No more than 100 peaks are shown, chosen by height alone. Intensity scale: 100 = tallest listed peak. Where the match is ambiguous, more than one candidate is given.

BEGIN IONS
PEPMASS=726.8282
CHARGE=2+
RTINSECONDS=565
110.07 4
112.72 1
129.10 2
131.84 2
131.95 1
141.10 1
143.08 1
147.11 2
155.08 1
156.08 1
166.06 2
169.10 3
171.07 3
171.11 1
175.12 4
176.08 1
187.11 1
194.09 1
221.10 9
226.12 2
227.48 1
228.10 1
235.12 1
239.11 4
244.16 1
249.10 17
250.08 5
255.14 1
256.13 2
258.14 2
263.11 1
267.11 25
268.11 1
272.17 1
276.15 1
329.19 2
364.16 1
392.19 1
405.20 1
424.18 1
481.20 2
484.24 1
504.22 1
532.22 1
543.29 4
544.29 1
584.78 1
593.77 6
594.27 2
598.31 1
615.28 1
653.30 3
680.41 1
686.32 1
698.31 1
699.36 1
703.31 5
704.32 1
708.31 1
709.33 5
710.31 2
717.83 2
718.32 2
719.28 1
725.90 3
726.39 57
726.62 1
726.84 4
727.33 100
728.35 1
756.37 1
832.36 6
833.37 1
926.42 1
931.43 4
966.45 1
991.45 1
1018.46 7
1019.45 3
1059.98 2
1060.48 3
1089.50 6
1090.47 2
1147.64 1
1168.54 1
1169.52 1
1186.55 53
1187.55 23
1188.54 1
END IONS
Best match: EHPASVEC(cam)PSSPR (prob. 0.99)
Molecular formula: C59H93N19O22S
Cleavages seen: 10 of 12
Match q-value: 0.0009
Protein match: Ladinin 1 (LAD1, A0A3S5ZP82)
Residues: 235-247
Observed mass: 1451.642 Da
Order not shown by the fragments: E1-H2
Fragment matches: 175.12 is y1 | 272.17 is y2 | 543.29 is y5 | 703.31 is y6 | 832.36 is y7 | 931.43 is y8 | 1018.46 is y9 | 1089.50 is y10 | 1186.55 is y11 | 593.77 is y11(2+) | 267.11 is b2 | 364.16 is b3 | 504.22 is b9(2+) | 255.14 is y2-NH3 | 1168.54 is y11-H2O | 1169.52 is y11-NH3 | 584.78 is y11-H2O(2+) | 653.30 is y12-H2O(2+) | 249.10 is b2-H2O | 239.11 is a2 | 717.83 is precursor-H2O(2+) | 718.32 is precursor-NH3(2+) | 169.10 is PA internal | 187.11 is SV internal | 235.12 is HP internal | 256.13 is PAS internal | 258.14 is ASV internal | 484.24 is PASVE internal | 110.07 is imm. H | 268.11 is b2+i | 594.27 is y11(2+)+i | 704.32 is y6+i | 833.37 is y7+i | 1187.55 is y11+i

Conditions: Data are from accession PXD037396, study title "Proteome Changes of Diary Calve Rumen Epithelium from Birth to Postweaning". Species sampled: Bos taurus. Sample details: strain: Holstein; material: rumen epithelium. Digestion enzyme: trypsin. Precursors were fragmented using HCD; instrument: Q Exactive HF.